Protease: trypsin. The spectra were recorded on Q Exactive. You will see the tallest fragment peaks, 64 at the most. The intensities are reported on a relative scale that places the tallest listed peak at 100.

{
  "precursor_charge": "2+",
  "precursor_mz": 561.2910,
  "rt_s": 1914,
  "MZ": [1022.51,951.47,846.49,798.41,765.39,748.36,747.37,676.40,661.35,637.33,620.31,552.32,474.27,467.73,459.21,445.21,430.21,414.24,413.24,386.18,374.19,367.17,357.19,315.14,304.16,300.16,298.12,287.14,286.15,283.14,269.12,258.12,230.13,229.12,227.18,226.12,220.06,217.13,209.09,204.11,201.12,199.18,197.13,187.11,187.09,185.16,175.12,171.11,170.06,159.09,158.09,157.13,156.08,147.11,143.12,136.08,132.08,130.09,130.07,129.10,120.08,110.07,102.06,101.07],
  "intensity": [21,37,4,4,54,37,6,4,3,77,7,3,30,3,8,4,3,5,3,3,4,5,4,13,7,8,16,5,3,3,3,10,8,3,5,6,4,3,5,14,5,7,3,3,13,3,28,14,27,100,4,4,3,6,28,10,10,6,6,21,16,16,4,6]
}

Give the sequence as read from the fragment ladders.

Given a precursor m/z of 561.2910 and a charge of 2+, the neutral mass equals 1120.567 Da.

Reading from the C-terminal end, the y series starts at water plus a proton (19.018):
y1 175.12: +156.10 = R
y2 304.16: +129.04 = E
y4 474.27: +170.11 = a gap that may be A + V, or G + L/I (this step gives no order)
y5 637.33: +163.06 = Y
y6 765.39: +128.06 = Q
y7 951.47: +186.08 = W
y8 1022.51: +71.04 = A
Remaining mass between the last y ion and MH+: 99.06 = V

We read the b series from the N-terminus, starting from a proton (1.007):
b2 171.11: +170.10 = a gap that may be A + V, or G + L/I (this step gives no order)
b3 357.19: +186.08 = W

Together the steps give VAWQY[170.11]ER, with each open stretch written as its mass.

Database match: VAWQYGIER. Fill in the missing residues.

Gap 170.11 -> GI (170.106)
Peptide mass: 1120.567 Da (calculated).

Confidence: near certain
Explained peaks:
  159.09 imm(W)
  637.33 y5+
  765.39 y6+
  951.47 y7+
  748.36 y6-NH3+
  474.27 y4+
  175.12 y1+
  143.12 a2+
  1022.51 y8+
  171.11 b2+
  315.14 int(WQ)
  136.08 imm(Y)
  258.12 int(AW)
  300.16 int(GIE)
  304.16 y2+
  620.31 y5-NH3+
  101.07 imm(Q)
  747.37 y6-H2O+
  287.14 y2-NH3+
  374.19 y6-H2O++
  357.19 b3+
  102.06 imm(E)
  158.09 y1-NH3+
  286.15 y2-H2O+
  467.73 y7-NH3++
  386.18 int(AWQ)